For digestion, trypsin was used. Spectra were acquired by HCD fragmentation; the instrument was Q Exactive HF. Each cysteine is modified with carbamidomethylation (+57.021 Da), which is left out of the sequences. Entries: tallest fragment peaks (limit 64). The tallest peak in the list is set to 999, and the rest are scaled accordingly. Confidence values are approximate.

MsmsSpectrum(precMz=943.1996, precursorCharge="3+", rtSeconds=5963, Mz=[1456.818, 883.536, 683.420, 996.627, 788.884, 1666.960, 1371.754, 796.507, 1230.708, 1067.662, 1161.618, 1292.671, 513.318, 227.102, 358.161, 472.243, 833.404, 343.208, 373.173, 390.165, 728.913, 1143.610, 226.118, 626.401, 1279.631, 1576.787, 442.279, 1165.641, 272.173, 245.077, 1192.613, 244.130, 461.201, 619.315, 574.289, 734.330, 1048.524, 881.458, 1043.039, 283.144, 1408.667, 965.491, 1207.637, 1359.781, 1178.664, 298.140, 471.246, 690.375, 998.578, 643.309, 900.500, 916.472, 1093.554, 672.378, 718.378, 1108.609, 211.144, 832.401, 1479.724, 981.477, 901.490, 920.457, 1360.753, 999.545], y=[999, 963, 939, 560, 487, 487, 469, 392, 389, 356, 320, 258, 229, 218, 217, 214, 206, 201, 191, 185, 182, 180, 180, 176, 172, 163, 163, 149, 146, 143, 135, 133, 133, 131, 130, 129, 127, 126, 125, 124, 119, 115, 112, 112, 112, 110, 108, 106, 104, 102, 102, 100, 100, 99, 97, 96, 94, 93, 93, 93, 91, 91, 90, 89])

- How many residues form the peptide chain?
  Peptide length = 26 residues.

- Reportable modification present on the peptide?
  Nope.

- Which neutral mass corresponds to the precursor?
  By the relation M = (m/z − 1.00728) × 3, M is 2826.577 Da.

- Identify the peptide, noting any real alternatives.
  DKEVFDVSKLPIPEYALSLGLAVAPR (firm)

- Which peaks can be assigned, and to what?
  internal-LP 211.14
b2-H2O 226.12
b2-NH3 227.10
b2 244.13
y2 272.17
y3 343.21
b3 373.17
internal-PEY 390.17
y4 442.28
internal-PEYA 461.20
b4 472.24
y5 513.32
internal-PEYAL 574.29
b5 619.32
y6 626.40
y7 683.42
y14++ 728.91
b6 734.33
y8 796.51
b7 833.40
y9 883.54
b16++ 916.47
y10 996.63
b9 1048.52
y11 1067.66
b10-H2O 1143.61
b10 1161.62
y22++ 1178.66
y12 1230.71
y13 1359.78
b12 1371.75
y14 1456.82
y16 1666.96

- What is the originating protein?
  Probable ATP-dependent RNA helicase DDX10 (DDX10, Q13206), residues 484 to 509.